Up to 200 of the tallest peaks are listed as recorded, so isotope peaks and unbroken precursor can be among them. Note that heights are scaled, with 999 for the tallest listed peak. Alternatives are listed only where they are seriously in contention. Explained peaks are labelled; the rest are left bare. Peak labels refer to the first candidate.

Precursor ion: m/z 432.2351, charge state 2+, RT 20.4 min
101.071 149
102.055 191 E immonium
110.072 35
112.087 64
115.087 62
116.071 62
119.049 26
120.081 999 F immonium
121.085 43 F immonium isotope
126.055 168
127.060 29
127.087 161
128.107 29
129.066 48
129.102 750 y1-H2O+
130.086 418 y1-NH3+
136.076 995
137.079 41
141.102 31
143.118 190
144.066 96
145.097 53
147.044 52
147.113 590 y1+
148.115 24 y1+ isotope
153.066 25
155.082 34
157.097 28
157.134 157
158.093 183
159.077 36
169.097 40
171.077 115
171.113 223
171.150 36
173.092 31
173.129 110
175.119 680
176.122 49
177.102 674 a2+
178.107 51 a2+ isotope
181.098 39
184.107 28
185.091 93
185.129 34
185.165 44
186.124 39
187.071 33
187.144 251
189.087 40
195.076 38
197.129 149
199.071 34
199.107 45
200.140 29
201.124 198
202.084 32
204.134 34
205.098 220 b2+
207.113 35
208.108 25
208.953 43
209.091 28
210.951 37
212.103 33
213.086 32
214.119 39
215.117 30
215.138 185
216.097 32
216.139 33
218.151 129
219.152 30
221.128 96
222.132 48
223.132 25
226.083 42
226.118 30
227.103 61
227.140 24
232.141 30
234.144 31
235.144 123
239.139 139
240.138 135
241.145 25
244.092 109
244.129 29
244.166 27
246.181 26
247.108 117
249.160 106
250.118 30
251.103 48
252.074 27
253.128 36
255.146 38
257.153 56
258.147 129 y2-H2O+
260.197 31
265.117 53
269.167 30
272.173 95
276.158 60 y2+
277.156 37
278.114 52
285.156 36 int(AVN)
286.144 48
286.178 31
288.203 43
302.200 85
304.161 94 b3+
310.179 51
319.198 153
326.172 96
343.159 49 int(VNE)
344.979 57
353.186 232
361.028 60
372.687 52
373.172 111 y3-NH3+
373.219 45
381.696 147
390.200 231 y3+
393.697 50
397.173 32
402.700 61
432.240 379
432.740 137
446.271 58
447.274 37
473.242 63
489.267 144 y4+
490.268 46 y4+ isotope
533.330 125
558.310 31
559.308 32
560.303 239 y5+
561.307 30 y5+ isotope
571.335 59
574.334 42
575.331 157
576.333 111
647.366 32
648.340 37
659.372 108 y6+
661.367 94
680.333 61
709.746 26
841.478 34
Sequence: GFVAVNEK
Confidence in the match: 99%
Chemical formula: C39H62N10O12 | Calculated monoisotopic mass: 862.4549 Da | Precursor error: +0.9 ppm | Share of listed intensity explained: 33% | Bond coverage: 6 of 7 | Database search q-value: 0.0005 | Protein match: Lipoamide dehydrogenase (pDLDH1, B7G9G3) | Neutral mass: 862.456 Da

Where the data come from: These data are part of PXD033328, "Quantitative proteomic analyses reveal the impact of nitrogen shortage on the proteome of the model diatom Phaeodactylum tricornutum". The sample is from Phaeodactylum tricornutum. Experimental condition: strain: Pt1 CCMP2561; material: cells; time: 7 days. Digested with trypsin. The instrument in this experiment was Q Exactive HF; ions were fragmented by HCD.